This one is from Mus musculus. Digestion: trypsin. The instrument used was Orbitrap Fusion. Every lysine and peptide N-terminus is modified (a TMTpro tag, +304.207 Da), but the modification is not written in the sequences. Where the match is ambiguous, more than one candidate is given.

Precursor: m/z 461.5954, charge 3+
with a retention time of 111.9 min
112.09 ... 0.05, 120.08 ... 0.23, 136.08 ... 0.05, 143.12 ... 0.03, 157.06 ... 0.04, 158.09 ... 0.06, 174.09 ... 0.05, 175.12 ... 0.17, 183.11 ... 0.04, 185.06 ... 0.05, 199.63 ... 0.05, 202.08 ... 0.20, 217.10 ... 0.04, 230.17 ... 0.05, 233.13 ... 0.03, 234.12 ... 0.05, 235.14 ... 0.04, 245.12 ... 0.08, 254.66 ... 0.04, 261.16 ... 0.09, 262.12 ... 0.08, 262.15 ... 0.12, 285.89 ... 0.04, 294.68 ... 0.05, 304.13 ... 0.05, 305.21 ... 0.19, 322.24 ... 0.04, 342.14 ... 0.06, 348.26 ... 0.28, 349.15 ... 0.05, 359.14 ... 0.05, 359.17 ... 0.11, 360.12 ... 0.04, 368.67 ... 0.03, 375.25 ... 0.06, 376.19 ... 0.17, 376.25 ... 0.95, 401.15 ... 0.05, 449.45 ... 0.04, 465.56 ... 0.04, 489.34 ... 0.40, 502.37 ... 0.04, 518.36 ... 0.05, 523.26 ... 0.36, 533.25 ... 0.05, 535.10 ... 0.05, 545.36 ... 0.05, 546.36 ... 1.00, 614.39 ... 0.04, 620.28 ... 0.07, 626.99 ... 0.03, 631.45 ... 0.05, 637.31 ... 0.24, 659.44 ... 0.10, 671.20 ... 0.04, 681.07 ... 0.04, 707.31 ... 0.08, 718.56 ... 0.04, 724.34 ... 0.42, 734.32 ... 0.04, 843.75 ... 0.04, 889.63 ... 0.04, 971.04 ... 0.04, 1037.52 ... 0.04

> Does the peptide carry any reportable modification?
None.

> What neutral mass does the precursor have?
1381.764 Da, calculated as (m/z − 1.00728) × 3.

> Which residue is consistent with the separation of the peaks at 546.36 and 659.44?
Subtraction gives 113.08, which matches the residue mass of leucine or isoleucine (L/I) (113.08).

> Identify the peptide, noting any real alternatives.
ALGLSNFNSR
Confidence: very high
Other contenders: nothing close

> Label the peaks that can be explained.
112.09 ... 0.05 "immonium R-NH3", 120.08 ... 0.23 "immonium F", 136.08 ... 0.05 "unassigned", 143.12 ... 0.03 "unassigned", 157.06 ... 0.04 "unassigned", 158.09 ... 0.06 "y1-NH3", 174.09 ... 0.05 "internal SN-CO", 175.12 ... 0.17 "y1", 183.11 ... 0.04 "unassigned", 185.06 ... 0.05 "unassigned", 199.63 ... 0.05 "unassigned", 202.08 ... 0.20 "internal SN", 217.10 ... 0.04 "unassigned", 230.17 ... 0.05 "unassigned", 233.13 ... 0.03 "unassigned", 234.12 ... 0.05 "internal NF-CO", 235.14 ... 0.04 "unassigned", 245.12 ... 0.08 "y2-NH3", 254.66 ... 0.04 "unassigned", 261.16 ... 0.09 "unassigned", 262.12 ... 0.08 "internal NF", 262.15 ... 0.12 "y2", 285.89 ... 0.04 "unassigned", 294.68 ... 0.05 "unassigned", 304.13 ... 0.05 "unassigned", 305.21 ... 0.19 "intact tag", 322.24 ... 0.04 "unassigned", 342.14 ... 0.06 "unassigned", 348.26 ... 0.28 "a1", 349.15 ... 0.05 "internal SNF", 359.14 ... 0.05 "unassigned", 359.17 ... 0.11 "y3-NH3", 360.12 ... 0.04 "unassigned", 368.67 ... 0.03 "unassigned", 375.25 ... 0.06 "unassigned", 376.19 ... 0.17 "y3", 376.25 ... 0.95 "b1", 401.15 ... 0.05 "unassigned", 449.45 ... 0.04 "unassigned", 465.56 ... 0.04 "unassigned", 489.34 ... 0.40 "b2", 502.37 ... 0.04 "unassigned", 518.36 ... 0.05 "a3", 523.26 ... 0.36 "y4", 533.25 ... 0.05 "unassigned", 535.10 ... 0.05 "unassigned", 545.36 ... 0.05 "unassigned", 546.36 ... 1.00 "b3", 614.39 ... 0.04 "unassigned", 620.28 ... 0.07 "y5-NH3", 626.99 ... 0.03 "unassigned", 631.45 ... 0.05 "a4", 637.31 ... 0.24 "y5", 659.44 ... 0.10 "b4", 671.20 ... 0.04 "unassigned", 681.07 ... 0.04 "unassigned", 707.31 ... 0.08 "y6-NH3", 718.56 ... 0.04 "unassigned", 724.34 ... 0.42 "y6", 734.32 ... 0.04 "unassigned", 843.75 ... 0.04 "unassigned", 889.63 ... 0.04 "unassigned", 971.04 ... 0.04 "unassigned", 1037.52 ... 0.04 "unassigned"

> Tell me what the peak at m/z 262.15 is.
Ion y2 is the peak at m/z 262.15: the last 2 residues (SR), charge 1+.

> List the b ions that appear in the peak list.
b1, b2, b3 and b4.

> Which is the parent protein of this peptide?
Aldo-keto reductase family 1 member A1 (Akr1a1, Q9JII6), residues 158 to 167.

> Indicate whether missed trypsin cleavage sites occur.
None.